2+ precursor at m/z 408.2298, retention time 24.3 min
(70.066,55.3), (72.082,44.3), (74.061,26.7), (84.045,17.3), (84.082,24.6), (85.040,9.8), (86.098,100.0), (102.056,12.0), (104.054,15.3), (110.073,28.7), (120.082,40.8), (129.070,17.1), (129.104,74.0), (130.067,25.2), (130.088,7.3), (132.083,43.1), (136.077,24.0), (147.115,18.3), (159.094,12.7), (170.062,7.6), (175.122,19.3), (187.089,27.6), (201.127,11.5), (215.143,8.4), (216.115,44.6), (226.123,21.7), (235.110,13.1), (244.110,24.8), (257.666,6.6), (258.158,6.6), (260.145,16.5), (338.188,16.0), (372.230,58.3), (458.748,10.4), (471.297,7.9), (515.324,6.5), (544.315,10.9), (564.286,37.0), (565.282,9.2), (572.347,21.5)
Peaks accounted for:
immonium P 70.066
immonium Q-NH3 84.045
immonium K-NH3 84.082
immonium L/I 86.098
y1-H2O 129.104
y1-NH3 130.088
y1 147.115
immonium W 159.094
a2 216.115
b2 244.110
y3 372.230
y5 572.347
Candidates, best first:
#1 GWSLPQK (0.70)
Measured neutral mass: 814.445 Da

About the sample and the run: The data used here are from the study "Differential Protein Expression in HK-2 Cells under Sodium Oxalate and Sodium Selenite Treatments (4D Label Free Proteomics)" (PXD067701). Taxon: Homo sapiens. Sample details: strain: HK-2; material: cells. Proteins were cut into peptides with trypsin. Fragment spectra were generated by HCD and measured on Q Exactive.